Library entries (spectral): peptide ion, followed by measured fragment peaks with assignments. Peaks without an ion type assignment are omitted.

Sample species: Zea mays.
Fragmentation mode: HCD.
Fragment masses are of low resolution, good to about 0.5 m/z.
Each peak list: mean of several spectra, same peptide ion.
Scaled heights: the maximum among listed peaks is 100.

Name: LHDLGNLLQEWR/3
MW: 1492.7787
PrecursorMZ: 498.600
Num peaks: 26
159.10 13 W immonium
175.13 21 y1
251.19 16 b2
344.25 9 y2-NH3
348.26 4 b3-H2O
361.25 47 y2
362.21 6 y2 13C
366.25 14 b3
472.34 4 y3-H2O
479.33 9 b4
490.30 20 y3
491.31 4 y3 13C
536.39 6 b5
600.40 13 y4-H2O
601.37 20 y4-NH3
602.39 5 y4-NH3 13C
618.39 100 y4
619.37 18 y4 13C
650.43 59 b6
651.41 14 b6 13C
731.47 28 y5
732.46 6 y5 13C
746.48 10 b7-NH3
763.44 44 b7
764.48 9 b7 13C
876.53 2 b8
Reliability: 0.99

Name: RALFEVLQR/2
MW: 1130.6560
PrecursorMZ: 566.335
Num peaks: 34
157.11 28 y1-H2O
175.19 100 y1
200.24 8 a2
211.12 11 b2-NH3
286.15 20 y2-NH3
303.27 6 y2
324.24 9 b3-NH3
341.27 15 b3
416.32 12 y3
515.47 35 y4
516.46 7 y4 13C
589.46 15 a5
600.45 13 b5-NH3
601.42 6 b5-NH3 13C
617.41 54 b5
618.39 14 b5 13C
699.43 13 b6-NH3
716.51 56 b6
717.51 18 b6 13C
791.50 22 y6
801.60 22 a7
829.63 51 b7
830.67 12 b7 13C
886.66 9 y7-H2O
887.60 40 y7-NH3
888.63 22 y7-NH3 13C
904.62 28 y7
905.55 10 y7 13C
929.68 25 a8
940.68 9 b8-NH3
957.64 42 b8
958.72 21 b8 13C
975.66 55 y8
976.64 18 y8 13C
Reliability: 0.99

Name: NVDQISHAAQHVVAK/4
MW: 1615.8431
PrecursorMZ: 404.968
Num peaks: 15
147.15 65 y1
186.17 100 a2
197.13 41 b2-NH3
200.23 22 y2-H2O
214.19 19 b2
218.21 78 y2
317.31 63 y3
412.29 18 y8 2+
416.34 40 y4
417.17 15 y4 13C
480.87 53 y9 2+
553.38 31 y5
752.52 26 y7
823.56 39 y8
824.56 18 y8 13C
Reliability: 0.99